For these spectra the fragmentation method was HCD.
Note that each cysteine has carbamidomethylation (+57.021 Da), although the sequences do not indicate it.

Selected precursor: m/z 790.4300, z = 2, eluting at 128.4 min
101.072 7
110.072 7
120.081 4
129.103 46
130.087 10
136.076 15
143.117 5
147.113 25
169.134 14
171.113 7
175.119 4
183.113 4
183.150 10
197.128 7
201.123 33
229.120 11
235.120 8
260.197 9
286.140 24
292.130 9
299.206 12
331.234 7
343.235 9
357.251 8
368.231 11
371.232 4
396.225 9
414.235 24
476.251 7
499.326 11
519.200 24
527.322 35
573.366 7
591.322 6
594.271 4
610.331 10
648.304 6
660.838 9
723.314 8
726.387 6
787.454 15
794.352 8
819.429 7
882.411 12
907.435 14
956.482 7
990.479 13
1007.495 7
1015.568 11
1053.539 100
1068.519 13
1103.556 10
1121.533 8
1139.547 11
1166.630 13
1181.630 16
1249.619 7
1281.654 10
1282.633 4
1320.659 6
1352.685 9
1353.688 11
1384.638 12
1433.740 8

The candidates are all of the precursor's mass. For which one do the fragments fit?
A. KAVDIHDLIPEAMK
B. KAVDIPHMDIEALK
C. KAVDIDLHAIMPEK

The answer is B, KAVDIPHMDIEALK. b and y ions matched to peaks: 9 for A, 18 for B and 9 for C.

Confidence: 99%
Peak labels: [(110.072, "imm(H)"), (129.103, "y1-H2O+"), (130.087, "y1-NH3+"), (143.117, "internal AV-CO"), (147.113, "y1+"), (171.113, "internal AV"), (183.113, "b2-NH3+"), (201.123, "internal DI-CO"), (229.120, "internal DI"), (235.120, "internal PH"), (260.197, "y2+"), (286.140, "internal AVD"), (299.206, "b3+"), (331.234, "y3+"), (396.225, "b4-H2O+"), (414.235, "b4+"), (499.326, "a5+"), (527.322, "b5+"), (573.366, "y5+"), (594.271, "internal PHMDI"), (660.838, "b12++"), (723.314, "internal PHMDIE"), (726.387, "y13++"), (819.429, "y7+"), (956.482, "y8+"), (990.479, "b9-NH3+"), (1007.495, "b9+"), (1053.539, "y9+"), (1103.556, "b10-NH3+"), (1166.630, "y10+"), (1249.619, "b11+"), (1281.654, "y11+"), (1320.659, "b12+"), (1433.740, "b13+")]